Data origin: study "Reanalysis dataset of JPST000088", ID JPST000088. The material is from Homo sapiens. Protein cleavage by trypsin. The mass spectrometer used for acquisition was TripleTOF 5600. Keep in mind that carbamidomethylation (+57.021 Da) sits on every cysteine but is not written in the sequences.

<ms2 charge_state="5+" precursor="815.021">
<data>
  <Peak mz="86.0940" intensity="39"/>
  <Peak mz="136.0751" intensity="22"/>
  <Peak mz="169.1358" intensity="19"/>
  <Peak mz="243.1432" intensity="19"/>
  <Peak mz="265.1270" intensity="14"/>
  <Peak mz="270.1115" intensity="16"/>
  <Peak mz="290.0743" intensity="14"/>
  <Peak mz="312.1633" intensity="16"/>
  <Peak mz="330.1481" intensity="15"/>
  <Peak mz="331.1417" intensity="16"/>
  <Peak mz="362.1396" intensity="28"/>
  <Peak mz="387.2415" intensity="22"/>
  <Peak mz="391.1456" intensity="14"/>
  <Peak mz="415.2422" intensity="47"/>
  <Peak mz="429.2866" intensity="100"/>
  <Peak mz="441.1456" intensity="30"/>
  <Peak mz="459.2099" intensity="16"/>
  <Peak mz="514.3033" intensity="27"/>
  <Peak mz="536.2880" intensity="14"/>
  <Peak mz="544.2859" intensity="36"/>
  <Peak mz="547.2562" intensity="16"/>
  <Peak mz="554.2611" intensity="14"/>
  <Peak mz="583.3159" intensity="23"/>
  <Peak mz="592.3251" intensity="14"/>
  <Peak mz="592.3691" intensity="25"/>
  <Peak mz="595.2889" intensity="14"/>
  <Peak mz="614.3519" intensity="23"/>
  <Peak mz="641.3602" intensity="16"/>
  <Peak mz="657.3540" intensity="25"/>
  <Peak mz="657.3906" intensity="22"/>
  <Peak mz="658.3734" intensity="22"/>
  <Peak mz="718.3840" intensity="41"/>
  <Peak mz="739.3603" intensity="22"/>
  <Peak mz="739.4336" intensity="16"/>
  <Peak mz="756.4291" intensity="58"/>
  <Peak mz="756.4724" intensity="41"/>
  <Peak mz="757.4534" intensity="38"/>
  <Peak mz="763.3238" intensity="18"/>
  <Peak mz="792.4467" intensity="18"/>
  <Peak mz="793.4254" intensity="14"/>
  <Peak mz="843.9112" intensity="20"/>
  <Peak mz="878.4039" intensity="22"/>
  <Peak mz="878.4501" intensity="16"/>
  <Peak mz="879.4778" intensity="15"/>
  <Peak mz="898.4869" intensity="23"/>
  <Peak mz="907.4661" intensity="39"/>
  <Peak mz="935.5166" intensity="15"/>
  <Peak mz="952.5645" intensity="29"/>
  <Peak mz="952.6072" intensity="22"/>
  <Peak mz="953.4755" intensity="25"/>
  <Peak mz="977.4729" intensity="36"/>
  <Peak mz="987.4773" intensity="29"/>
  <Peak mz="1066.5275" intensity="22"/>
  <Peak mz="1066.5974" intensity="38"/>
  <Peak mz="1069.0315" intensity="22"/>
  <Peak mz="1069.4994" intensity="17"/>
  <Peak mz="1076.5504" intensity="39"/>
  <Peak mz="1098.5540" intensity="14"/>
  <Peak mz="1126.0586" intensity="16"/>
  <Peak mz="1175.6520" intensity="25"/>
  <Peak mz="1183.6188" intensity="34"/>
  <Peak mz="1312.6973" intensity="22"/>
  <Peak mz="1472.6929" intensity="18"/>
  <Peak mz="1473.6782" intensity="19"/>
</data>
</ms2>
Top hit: KNPFGLVPVLENSQGQLIYESAITCEYLDEAYPGKK [0.90]
Modifications: only the fixed ones
Elemental formula: C184H284N44O58S
Calculated mass: 4070.0347 Da
Explained intensity: 34%
Bond coverage: 12 of 35
Protein: Glutathione S-transferase omega-1 (GSTO1, P78417)
Protein positions: 66-101
Organism: Homo sapiens
Precursor neutral mass: 4070.069 Da
Fragment assignments: {"y4": 429.2866, "y7": 792.4467, "y8": 907.4661, "y10": 1183.6188, "y12": 1472.6929, "y14++": 843.9112, "y17++": 987.4773, "b2": 243.1432, "b5": 544.2859, "b6": 657.3906, "b7": 756.4291, "b9": 952.5645, "b7-NH3": 739.4336, "b9-NH3": 935.5166, "internal-PFGLV": 514.3033, "immonium L/I": 86.0940, "immonium Y": 136.0751}